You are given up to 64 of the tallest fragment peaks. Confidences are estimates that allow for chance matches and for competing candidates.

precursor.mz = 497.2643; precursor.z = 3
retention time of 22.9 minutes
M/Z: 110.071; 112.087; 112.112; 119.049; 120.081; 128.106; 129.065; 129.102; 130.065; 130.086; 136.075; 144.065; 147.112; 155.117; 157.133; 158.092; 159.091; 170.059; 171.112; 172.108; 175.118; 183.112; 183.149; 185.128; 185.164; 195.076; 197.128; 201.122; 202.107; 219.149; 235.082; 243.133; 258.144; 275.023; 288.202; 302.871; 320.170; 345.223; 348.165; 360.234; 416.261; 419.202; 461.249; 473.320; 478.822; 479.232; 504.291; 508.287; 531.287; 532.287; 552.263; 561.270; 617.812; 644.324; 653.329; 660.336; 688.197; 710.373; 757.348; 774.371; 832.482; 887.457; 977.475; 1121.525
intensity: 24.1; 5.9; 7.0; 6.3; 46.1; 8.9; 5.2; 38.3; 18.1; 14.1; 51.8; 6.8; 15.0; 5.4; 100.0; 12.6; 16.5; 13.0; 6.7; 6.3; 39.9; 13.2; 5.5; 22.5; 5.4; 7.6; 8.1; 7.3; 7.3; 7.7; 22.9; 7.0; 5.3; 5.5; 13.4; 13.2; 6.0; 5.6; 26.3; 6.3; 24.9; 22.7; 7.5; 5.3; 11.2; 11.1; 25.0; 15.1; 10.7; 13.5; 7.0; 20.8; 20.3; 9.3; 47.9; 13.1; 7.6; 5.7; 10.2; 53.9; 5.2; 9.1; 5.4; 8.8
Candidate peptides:
* ALAID[-18.0106]HLNEDQLR: 90%
Mods: dehydration on D5
Elemental formula: C64H104N20O21
Calculated mass: 1488.7685 Da
Share of listed intensity explained: 53%
Bonds covered: 10 of 12
Protein: Troponin T, cardiac muscle (Tnnt2, P50752)
Position in protein: 231-243
Precursor neutral mass: 1488.771 Da
Fragment matches: 175.118 y1 +R, 288.202 y2 +L, 416.261 y3 +Q, 531.287 y4 +D, 660.336 y5 +E, 774.371 y6 +N, 887.457 y7 +L, 1121.525 y9 +D[-18.0106]H, 561.270 y9++, 617.812 y10++ +I, 653.329 y11++ +A, 185.128 b2 +AL, 158.092 y1-NH3, 757.348 y6-NH3, 552.263 y9-H2O++, 644.324 y11-H2O++, 157.133 a2, 235.082 int(D[-18.0106]H), 348.165 int(ID[-18.0106]H), 419.202 int(AID[-18.0106]H), 461.249 int(ID[-18.0106]HL), 110.071 immonium H, 112.087 immonium R-NH3

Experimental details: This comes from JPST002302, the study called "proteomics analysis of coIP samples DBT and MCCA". The origin of the sample is Mus musculus. Recorded for this sample: genotype: wild type; treatment: anti-MCCA antibody pull-down. Protein digestion was performed with trypsin. Note that the data were acquired on Q Exactive with HCD fragmentation.